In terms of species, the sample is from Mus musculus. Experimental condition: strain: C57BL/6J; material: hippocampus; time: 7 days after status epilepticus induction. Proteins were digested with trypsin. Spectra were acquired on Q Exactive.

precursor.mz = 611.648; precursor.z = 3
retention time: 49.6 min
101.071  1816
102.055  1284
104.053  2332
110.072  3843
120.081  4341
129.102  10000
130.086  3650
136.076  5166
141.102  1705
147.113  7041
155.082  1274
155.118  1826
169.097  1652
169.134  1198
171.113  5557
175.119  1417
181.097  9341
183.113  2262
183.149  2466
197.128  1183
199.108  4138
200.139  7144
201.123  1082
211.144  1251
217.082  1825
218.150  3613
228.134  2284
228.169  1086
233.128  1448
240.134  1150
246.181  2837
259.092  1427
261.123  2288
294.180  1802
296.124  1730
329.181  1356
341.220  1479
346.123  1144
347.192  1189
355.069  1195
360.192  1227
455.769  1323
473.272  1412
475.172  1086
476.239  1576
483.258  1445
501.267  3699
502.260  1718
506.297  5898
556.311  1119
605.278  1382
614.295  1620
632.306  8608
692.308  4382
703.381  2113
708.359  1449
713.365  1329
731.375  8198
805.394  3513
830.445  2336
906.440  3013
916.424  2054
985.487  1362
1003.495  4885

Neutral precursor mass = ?
(m/z − 1.00728) × 3 = 1831.922 Da.

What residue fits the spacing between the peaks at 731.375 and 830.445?
With a residue mass of 99.068, valine (V) matches the gap of 99.070.

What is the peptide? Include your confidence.
KGESVMVVPTLSEEEAK - very strong, 99%

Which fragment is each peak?
147.113 -> y1; 218.150 -> y2; 347.192 -> y3; 476.239 -> y4; 605.278 -> y5; 692.308 -> y6; 805.394 -> y7; 906.440 -> y8; 1003.495 -> y9; 501.267 -> b5; 632.306 -> b6; 731.375 -> b7; 830.445 -> b8; 129.102 -> y1-H2O; 130.086 -> y1-NH3; 200.139 -> y2-H2O; 201.123 -> y2-NH3; 329.181 -> y3-H2O; 985.487 -> y9-H2O; 169.097 -> b2-NH3; 483.258 -> b5-H2O; 614.295 -> b6-H2O; 713.365 -> b7-H2O; 473.272 -> a5; 703.381 -> a7; 346.123 -> internal SEE; 102.055 -> imm(E); 104.053 -> imm(M)

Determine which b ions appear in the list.
b5, b6, b7 and b8.

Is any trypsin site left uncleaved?
1, after K1.

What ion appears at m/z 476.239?
The annotation at m/z 476.239 is y4, which stands for the last 4 residues (EEAK), charge 1+.

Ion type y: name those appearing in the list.
y1, y2, y3, y4, y5, y6, y7, y8 and y9.